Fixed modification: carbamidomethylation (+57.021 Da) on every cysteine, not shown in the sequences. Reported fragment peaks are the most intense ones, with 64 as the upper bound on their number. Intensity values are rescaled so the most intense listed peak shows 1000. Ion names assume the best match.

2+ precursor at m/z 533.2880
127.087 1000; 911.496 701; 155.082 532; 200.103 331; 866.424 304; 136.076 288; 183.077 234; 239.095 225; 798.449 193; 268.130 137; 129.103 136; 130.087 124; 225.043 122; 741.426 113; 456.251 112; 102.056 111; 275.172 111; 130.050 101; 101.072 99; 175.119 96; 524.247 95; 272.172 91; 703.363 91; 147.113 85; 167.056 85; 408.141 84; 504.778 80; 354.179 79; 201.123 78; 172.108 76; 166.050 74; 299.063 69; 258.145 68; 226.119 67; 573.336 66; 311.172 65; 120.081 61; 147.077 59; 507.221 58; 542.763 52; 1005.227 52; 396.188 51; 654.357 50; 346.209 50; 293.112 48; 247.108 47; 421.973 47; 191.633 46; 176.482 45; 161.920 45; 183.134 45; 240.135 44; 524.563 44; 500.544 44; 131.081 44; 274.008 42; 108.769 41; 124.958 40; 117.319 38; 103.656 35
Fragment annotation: 147.113: y1 +K, 275.172: y3 +GA, 573.336: y6 +GQI, 741.426: y8 +PA, 798.449: y9 +G, 911.496: y10 +P[+15.9949], 456.251: y10++, 504.778: y11++ +P, 155.082: b2 +GP, 268.130: b3 +P[+15.9949], 129.103: y1-H2O, 130.087: y1-NH3, 201.123: y2-NH3, 258.145: y3-NH3, 127.087: a2, 240.135: a3, 226.119: internal GPA, 354.179: internal PAGQ, 396.188: internal P[+15.9949]GPAG, 524.247: internal P[+15.9949]GPAGQ, 101.072: Q immonium
What it could be:
#1 GPP[+15.9949]GPAGQIGAK	probable
Modified residues: oxidation on P3; Calculated mass: 1064.5615 Da; Error: -0.0 ppm; Explained intensity: 53%; Cleavages seen: 7 of 11; Species: Brugia malayi; Order not shown by the fragments: P5-A6, G7-I9, G10-A11

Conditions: The sample was taken from Brugia malayi. Experimental condition: material: whole worms; time: adult male; treatment: PNGase F deglycosylation in 18O water; extract: total tryptic peptides (no enrichment). The proteins underwent trypsin digestion. Instrument used: Q Exactive.